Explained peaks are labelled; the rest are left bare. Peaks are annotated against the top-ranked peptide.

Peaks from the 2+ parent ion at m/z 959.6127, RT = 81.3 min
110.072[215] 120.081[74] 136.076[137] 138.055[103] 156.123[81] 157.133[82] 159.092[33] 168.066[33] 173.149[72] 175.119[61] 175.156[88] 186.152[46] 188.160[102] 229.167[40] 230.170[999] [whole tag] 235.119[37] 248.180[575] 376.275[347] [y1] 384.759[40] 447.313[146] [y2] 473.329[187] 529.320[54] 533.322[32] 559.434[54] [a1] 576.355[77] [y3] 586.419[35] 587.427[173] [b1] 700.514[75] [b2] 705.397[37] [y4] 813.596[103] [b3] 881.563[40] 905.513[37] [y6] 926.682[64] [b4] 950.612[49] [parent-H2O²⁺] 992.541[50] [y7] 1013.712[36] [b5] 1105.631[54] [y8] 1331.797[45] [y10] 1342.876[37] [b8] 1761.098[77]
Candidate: [TMT6plex]-K[TMT6plex]LLLSSLEEAK[TMT6plex] (confidence 99%)
Monoisotopic mass: 1917.2119 Da; Precursor mass error: -0.5 ppm; Share of listed intensity explained: 52%; Cleavages seen: 9 of 10; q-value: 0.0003; Protein: Clusterin (CLU, P17697); Residues: 62-72; Order taken from the database: S6-L7

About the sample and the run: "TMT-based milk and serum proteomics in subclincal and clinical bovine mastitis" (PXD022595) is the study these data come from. This one is from Bos taurus. Recorded for this sample: material: serum. Proteolytic enzyme: trypsin. The spectra were recorded on Q Exactive.